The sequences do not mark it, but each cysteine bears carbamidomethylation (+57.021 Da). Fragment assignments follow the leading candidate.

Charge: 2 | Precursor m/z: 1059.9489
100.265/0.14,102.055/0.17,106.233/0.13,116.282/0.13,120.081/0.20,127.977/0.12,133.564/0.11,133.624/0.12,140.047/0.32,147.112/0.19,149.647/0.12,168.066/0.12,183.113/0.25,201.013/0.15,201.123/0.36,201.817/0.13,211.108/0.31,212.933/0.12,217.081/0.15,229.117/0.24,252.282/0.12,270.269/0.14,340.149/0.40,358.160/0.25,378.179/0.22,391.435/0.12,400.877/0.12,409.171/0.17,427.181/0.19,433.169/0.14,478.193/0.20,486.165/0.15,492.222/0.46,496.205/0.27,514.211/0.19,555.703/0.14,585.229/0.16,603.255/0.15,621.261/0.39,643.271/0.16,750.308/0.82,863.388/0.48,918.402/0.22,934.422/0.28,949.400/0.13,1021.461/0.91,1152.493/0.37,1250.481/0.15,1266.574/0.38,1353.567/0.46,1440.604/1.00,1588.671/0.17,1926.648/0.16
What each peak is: a1 102.055, imm. F 120.081, y1 147.112, a2 201.123, b2-H2O 211.108, ES internal 217.081, b2 229.117, b3-H2O 340.149, b3 358.160, y3 378.179, SSFS internal 409.171, b4-H2O 427.181, y4 492.222, b5-H2O 514.211, y5-H2O 603.255, y5 621.261, y6 750.308, y7 863.388, y8 934.422, b9-H2O 949.400, y9 1021.461, y10 1152.493, y12 1353.567, y13 1440.604
Sequence: EVESSFSSNMSAIEENCAK [0.99]
PTMs: only the fixed ones | Elemental formula: C85H135N23O36S2 | Precursor mass error: -2.3 ppm | Intensity explained: 64% | Bond coverage: 13 of 18 | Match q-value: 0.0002 | Source protein: Dynactin subunit 2-B-like (LOC116301145, A0A6P8IH23) | Protein positions: 372-390 | Neutral mass: 2117.883 Da | Order taken from the database: E1-V2, S4-F6, S8-N9, C17-A18

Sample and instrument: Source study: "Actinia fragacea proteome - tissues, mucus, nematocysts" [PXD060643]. This sample is of Actinia fragacea origin. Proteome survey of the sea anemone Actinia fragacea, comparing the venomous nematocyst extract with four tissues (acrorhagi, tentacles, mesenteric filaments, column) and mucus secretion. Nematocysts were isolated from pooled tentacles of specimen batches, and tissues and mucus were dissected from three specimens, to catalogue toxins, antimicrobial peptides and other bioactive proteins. The sample: extract: SDT buffer protein extract, trypsin digest. Digestion was done with trypsin. The measurements were made on Q Exactive HF.